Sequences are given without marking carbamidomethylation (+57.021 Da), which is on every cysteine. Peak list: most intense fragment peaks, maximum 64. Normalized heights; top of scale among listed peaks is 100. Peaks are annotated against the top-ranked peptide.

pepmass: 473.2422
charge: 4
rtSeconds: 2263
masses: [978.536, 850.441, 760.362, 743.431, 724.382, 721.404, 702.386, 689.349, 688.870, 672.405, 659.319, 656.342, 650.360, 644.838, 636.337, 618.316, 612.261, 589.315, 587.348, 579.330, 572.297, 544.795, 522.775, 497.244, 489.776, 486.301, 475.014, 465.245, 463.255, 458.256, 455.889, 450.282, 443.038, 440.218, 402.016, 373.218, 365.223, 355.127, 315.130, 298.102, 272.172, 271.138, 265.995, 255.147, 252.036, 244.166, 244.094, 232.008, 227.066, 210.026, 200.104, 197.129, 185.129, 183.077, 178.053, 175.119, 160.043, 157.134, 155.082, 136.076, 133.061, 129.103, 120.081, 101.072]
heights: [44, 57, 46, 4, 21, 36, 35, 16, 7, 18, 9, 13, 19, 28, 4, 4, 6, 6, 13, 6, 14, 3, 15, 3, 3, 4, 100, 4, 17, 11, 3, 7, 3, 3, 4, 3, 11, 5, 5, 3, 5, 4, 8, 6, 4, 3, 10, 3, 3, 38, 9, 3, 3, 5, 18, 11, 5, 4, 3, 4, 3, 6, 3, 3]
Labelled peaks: 175.119 -> y1 | 450.282 -> y3 | 579.330 -> y4 | 650.360 -> y5 | 721.404 -> y6 | 850.441 -> y7 | 978.536 -> y8 | 489.776 -> y8^2+ | 589.315 -> y10^2+ | 688.870 -> y12^2+ | 724.382 -> y13^2+ | 200.104 -> b2 | 315.130 -> b3 | 544.795 -> y9-H2O^2+ | 644.838 -> y11-NH3^2+ | 183.077 -> b2-NH3 | 298.102 -> b3-NH3 | 271.138 -> int. QAA | 101.072 -> immonium Q | 120.081 -> immonium F
Candidates, best first:
1. AQDQAAQAQKEAAEFKR (99%)
Modifications: none
Chemical formula: C79H128N26O28
Mass error: +0.3 ppm
Bond coverage: 12 of 16
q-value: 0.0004
Protein's organism: Chlamydomonas reinhardtii
Residues the ladder does not order: A1-Q2, A6-Q7, A8-Q9, F15-K16

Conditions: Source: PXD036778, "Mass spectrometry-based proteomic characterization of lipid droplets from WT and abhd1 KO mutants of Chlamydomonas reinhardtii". The sample analysed here came from Chlamydomonas reinhardtii. The sample: material: isolated lipid droplets; treatment: nitrogen starvation; genotype: wild type. Protease used: trypsin. Analysis was carried out on Q Exactive HF.